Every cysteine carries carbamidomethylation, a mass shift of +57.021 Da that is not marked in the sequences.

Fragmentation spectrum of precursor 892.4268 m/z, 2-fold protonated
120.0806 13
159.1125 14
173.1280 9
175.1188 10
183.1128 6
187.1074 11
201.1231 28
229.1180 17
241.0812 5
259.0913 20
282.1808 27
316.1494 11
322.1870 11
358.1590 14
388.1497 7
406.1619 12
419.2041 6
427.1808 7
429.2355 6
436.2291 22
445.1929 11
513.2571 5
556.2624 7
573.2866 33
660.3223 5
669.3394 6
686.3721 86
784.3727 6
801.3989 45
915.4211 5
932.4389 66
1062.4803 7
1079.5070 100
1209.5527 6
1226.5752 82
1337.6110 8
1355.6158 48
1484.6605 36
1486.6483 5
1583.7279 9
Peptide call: LSVEEFFMDLHNFR
Reliability: very strong, 99%
Modifications: none
Molecular formula: C82H118N20O23S
Monoisotopic mass: 1782.8399 Da
Matched intensity: 97%
Backbone bonds with an ion: 12 of 13
Precursor neutral mass: 1782.839 Da
Explained peaks:
- y1, 175.1188
- y2, 322.1870
- y3, 436.2291
- y4, 573.2866
- y5, 686.3721
- y6, 801.3989
- y7, 932.4389
- y8, 1079.5070
- y9, 1226.5752
- y10, 1355.6158
- y11, 1484.6605
- y12, 1583.7279
- b2, 201.1231
- b4, 429.2355
- y3-NH3, 419.2041
- y4-NH3, 556.2624
- y5-NH3, 669.3394
- y6-NH3, 784.3727
- y7-NH3, 915.4211
- y8-NH3, 1062.4803
- y9-NH3, 1209.5527
- y10-H2O, 1337.6110
- b2-H2O, 183.1128
- b3-H2O, 282.1808
- a2, 173.1280
- int. SV-CO, 159.1125
- int. SV, 187.1074
- int. VE, 229.1180
- int. EE-H2O, 241.0812
- int. EE, 259.0913
- int. SVE, 316.1494
- int. VEE, 358.1590
- int. EEF-H2O, 388.1497
- int. EEF, 406.1619
- int. SVEE, 445.1929
- F immonium, 120.0806

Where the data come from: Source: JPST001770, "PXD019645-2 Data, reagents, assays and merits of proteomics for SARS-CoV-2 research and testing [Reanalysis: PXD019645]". Digestion enzyme: trypsin. Acquired on Orbitrap Fusion Lumos.